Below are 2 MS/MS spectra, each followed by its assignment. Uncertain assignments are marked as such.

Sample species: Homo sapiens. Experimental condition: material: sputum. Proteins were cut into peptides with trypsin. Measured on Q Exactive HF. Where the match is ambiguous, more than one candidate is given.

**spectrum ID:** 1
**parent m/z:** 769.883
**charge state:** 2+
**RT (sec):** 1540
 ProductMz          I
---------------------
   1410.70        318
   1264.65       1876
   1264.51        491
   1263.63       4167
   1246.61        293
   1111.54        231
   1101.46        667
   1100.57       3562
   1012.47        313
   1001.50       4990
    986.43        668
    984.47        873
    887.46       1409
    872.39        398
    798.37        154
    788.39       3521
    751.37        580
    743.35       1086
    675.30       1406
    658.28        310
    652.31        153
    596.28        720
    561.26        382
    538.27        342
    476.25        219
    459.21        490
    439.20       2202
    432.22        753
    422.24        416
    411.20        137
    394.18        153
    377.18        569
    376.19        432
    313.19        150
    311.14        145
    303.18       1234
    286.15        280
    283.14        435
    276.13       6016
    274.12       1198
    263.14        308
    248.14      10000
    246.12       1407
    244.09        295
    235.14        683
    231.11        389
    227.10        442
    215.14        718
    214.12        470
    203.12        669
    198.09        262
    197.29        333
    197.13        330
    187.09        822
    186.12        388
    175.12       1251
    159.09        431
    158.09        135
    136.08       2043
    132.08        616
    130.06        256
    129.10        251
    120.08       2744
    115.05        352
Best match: [Carbamidomethyl]-AFYVNVLNEEQR
Confidence: 80%
Neutral mass: 1537.751 Da
Labelled peaks: 175.12 -> y1 | 303.18 -> y2 | 432.22 -> y3 | 561.26 -> y4 | 675.30 -> y5 | 788.39 -> y6 | 887.46 -> y7 | 1001.50 -> y8 | 1100.57 -> y9 | 1263.63 -> y10 | 1410.70 -> y11 | 276.13 -> b2 | 439.20 -> b3 | 538.27 -> b4 | 652.31 -> b5 | 751.37 -> b6 | 158.09 -> y1-NH3 | 286.15 -> y2-NH3 | 658.28 -> y5-NH3 | 984.47 -> y8-NH3 | 1246.61 -> y10-NH3 | 248.14 -> a2 | 411.20 -> a3 | 186.12 -> int VN-CO | 214.12 -> int VN | 235.14 -> int YV-CO | 244.09 -> int NE | 263.14 -> int YV | 283.14 -> int FY-CO | 311.14 -> int FY | 313.19 -> int VNV | 377.18 -> int YVN | 476.25 -> int YVNV | 120.08 -> immonium F | 136.08 -> immonium Y

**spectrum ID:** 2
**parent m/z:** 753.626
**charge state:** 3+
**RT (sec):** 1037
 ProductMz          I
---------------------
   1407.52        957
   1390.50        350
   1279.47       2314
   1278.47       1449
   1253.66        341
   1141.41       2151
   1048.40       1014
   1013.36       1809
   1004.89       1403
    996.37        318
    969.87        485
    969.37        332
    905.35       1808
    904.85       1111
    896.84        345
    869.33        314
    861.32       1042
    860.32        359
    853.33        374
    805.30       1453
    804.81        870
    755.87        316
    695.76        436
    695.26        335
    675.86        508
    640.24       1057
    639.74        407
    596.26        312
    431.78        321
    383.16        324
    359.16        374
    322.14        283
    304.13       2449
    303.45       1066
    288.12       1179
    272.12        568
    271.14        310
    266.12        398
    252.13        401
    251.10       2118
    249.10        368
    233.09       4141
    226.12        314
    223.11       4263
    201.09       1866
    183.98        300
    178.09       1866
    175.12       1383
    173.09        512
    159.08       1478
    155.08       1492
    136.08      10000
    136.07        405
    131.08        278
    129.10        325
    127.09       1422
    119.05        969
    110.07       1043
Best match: YSAEAQAMQ[Deamidated]HQC[Carbamidomethyl]TC[Carbamidomethyl]C[Carbamidomethyl]QER
Confidence: 80%
Other possibilities: YSAEAQ[Deamidated]AMQHQC[Carbamidomethyl]TC[Carbamidomethyl]C[Carbamidomethyl]QER, 10%
Same sequence; the site is what is uncertain.
Neutral mass: 2257.856 Da
Labelled peaks for the leading candidate: 175.12 -> y1 | 853.33 -> y6 | 1013.36 -> y7 | 1141.41 -> y8 | 1278.47 -> y9 | 639.74 -> y9++ | 1407.52 -> y10 | 805.30 -> y12++ | 869.33 -> y13++ | 904.85 -> y14++ | 969.37 -> y15++ | 1004.89 -> y16++ | 1048.40 -> y17++ | 251.10 -> b2 | 322.14 -> b3 | 288.12 -> y4-NH3++ | 1390.50 -> y10-NH3 | 695.76 -> y10-NH3++ | 860.32 -> y13-H2O++ | 996.37 -> y16-NH3++ | 233.09 -> b2-H2O | 304.13 -> b3-H2O | 695.26 -> b12-NH3++ | 223.11 -> a2 | 131.08 -> int SA-CO | 159.08 -> int SA | 173.09 -> int AE-CO | 201.09 -> int AE | 266.12 -> int HQ | 271.14 -> int AQA | 272.12 -> int AEA | 359.16 -> int SAEA | 110.07 -> immonium H | 136.08 -> immonium Y | 905.35 -> y14++ isotope | 969.87 -> y15++ isotope